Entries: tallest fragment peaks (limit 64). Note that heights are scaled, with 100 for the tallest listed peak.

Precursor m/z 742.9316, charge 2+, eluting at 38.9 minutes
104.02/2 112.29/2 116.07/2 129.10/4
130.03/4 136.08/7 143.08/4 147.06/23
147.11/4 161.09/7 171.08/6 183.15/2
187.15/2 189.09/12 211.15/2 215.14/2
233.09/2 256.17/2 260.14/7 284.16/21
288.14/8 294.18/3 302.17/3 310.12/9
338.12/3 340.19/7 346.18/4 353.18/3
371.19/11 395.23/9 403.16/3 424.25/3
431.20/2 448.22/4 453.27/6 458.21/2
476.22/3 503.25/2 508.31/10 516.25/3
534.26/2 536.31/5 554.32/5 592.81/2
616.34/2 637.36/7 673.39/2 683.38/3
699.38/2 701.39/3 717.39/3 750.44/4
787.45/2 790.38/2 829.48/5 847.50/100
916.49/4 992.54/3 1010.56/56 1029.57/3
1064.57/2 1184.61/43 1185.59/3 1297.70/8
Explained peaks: y7 at 673.39, y8 at 787.45, y9 at 916.49, y10 at 1029.57
Match: TGLALIENISAGGLR
Conf.: 75%
Precursor neutral mass: 1483.849 Da

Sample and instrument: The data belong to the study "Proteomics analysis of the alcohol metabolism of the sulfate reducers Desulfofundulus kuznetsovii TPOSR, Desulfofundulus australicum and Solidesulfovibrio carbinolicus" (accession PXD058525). Experimental condition: material: cells; genotype: wild type; treatment: electron donor: methanol; dose: 20 mM; medium: sulfate basal medium with cobalt and vitamin B12; time: mid-exponential phase. Proteins were subjected to digestion with trypsin. MS instrument: Orbitrap Exploris 480 | fragmentation: HCD.